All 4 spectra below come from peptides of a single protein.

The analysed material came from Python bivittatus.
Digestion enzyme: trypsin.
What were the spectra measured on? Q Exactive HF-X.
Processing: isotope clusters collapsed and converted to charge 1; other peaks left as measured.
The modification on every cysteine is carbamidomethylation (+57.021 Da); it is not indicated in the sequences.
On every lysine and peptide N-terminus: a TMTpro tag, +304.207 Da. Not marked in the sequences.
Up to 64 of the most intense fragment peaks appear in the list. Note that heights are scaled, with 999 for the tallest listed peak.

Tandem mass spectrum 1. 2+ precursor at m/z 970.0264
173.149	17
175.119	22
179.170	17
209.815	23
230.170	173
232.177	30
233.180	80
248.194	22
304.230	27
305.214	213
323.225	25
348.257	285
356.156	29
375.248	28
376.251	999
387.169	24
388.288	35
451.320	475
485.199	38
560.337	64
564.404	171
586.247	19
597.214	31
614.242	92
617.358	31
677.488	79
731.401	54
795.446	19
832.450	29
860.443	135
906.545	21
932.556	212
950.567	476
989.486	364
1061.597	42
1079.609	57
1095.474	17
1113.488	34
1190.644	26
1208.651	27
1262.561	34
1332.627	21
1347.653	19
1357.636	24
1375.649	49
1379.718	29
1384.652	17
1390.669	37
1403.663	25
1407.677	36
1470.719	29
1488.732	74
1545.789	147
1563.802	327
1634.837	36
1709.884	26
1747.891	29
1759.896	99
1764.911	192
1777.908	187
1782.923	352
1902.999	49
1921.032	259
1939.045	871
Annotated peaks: b1 at 376.25, p at 1939.05, y5 at 950.57, y1 at 451.32, b7 at 989.49, y11 at 1563.80, a1 at 348.26, cleaved tag at 305.21, y2 at 564.40, y11-18 at 1545.79, b6 at 860.44, internal PSGNEE at 614.24, y3 at 677.49, b11 at 1488.73, b3 at 560.34, y6 at 1079.61, b5 at 731.40, b10 at 1375.65, y6-18 at 1061.60, internal PSGNE at 485.20, b9 at 1262.56, b4 at 617.36, internal PSGN at 356.16, a6 at 832.45, y9 at 1379.72, b11-18 at 1470.72, y7 at 1208.65, y7-18 at 1190.64, internal P[+15.9949]CL at 387.17, b10-18 at 1357.64, a10 at 1347.65
Suggested sequence: APSGNEEP[+15.9949]CLLK - highly likely

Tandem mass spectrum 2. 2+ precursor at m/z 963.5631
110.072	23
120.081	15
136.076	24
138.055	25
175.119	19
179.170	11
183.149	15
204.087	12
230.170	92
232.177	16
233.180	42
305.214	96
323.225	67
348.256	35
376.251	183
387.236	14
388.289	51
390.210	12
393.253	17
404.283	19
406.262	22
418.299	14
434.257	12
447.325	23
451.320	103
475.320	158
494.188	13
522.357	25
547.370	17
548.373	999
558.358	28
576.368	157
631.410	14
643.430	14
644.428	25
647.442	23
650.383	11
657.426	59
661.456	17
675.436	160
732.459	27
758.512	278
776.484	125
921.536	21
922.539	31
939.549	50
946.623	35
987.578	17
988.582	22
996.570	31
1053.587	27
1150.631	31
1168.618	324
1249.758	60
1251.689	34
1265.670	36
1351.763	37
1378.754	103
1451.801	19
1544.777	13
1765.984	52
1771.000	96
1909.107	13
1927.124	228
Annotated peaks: y2 at 548.37, b9 at 1168.62, y4 at 758.51, b1 at 376.25, b4 at 675.44, b2 at 475.32, b3 at 576.37, b5 at 776.48, y1 at 451.32, b11 at 1378.75, cleaved tag at 305.21, b4-18 at 657.43, b6 at 939.55, b10 at 1265.67, a1 at 348.26, y9 at 1251.69, b7 at 996.57, b3-18 at 558.36, b8 at 1053.59, y3-17 at 644.43, Y immonium at 136.08, a2 at 447.33, a4 at 647.44, b6-18 at 921.54, y11 at 1451.80, y3 at 661.46, y7 at 987.58
Suggested sequence: AVTVTYGGDPIPK - almost certain

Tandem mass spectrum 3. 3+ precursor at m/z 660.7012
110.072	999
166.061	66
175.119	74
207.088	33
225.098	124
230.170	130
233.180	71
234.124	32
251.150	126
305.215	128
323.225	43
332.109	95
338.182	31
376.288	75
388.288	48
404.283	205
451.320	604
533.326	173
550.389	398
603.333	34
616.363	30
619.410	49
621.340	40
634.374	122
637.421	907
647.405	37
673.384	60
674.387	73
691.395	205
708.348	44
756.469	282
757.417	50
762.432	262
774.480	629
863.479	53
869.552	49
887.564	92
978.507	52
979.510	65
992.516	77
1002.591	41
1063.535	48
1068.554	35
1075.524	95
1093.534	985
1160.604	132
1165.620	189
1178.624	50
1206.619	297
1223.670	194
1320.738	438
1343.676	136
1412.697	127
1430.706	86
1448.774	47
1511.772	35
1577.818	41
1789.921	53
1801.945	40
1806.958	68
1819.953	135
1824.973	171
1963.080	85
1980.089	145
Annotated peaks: H immonium at 110.07, b8 at 1093.53, y3 at 637.42, y4 at 774.48, y1 at 451.32, y2 at 550.39, b9 at 1206.62, y4-18 at 756.47, b5 at 762.43, b4 at 691.40, b1 at 404.28, b2 at 533.33, p at 1980.09, b10 at 1343.68, cleaved tag at 305.22, b11-18 at 1412.70, internal IH at 251.15, internal HS at 225.10, b3 at 634.37, internal TN[+0.9840]D at 332.11, b8-18 at 1075.52, y5 at 887.56, b11 at 1430.71, a1 at 376.29, b4-18 at 673.38, b6 at 863.48, b7 at 978.51, a9 at 1178.62, y3-18 at 619.41, y5-18 at 869.55, y6 at 1002.59, b12-18 at 1511.77, internal HS-18 at 207.09, internal IHS at 338.18, b3-18 at 616.36
Suggested sequence: VETGATN[+0.9840]DIHSVK - almost certain

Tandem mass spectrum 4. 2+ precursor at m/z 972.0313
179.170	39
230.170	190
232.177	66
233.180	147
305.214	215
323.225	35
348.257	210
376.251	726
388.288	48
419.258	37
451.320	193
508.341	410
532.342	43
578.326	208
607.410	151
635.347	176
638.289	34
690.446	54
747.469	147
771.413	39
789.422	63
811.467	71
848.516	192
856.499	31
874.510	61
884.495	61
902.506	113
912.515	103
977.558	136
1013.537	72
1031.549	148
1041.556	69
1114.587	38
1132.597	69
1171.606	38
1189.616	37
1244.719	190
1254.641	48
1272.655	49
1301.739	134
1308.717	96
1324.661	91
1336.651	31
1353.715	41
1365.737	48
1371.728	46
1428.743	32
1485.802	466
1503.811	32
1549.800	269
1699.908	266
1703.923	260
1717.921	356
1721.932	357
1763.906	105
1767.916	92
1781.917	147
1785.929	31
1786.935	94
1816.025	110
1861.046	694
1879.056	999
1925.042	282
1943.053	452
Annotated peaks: b1 at 376.25, p at 1943.05, y2 at 508.34, y12-18 at 1549.80, cleaved tag at 305.21, a1 at 348.26, b2 at 578.33, y1 at 451.32, y6-64 at 848.52, y10-64 at 1244.72, b3 at 635.35, y3 at 607.41, b7 at 1031.55, y5-64 at 747.47, y7-64 at 977.56, y11-64 at 1301.74, b6 at 902.51, y6 at 912.52, y10 at 1308.72, b7-18 at 1013.54, y5 at 811.47, b8 at 1132.60, y7 at 1041.56, b5 at 789.42, a6 at 874.51, b6-18 at 884.50, y4-64 at 690.45, b10-64 at 1272.66, y11 at 1365.74, b11-64 at 1371.73, b5-18 at 771.41, b8-18 at 1114.59, b9-18 at 1171.61, b9 at 1189.62, b12-64 at 1428.74, y12-64 at 1503.81, b10 at 1336.65
Suggested sequence: AW[+15.9949]GPGLETGM[+15.9949]VGK - highly likely

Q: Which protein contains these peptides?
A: Filamin-C (FLNC, A0A9F5IMK9).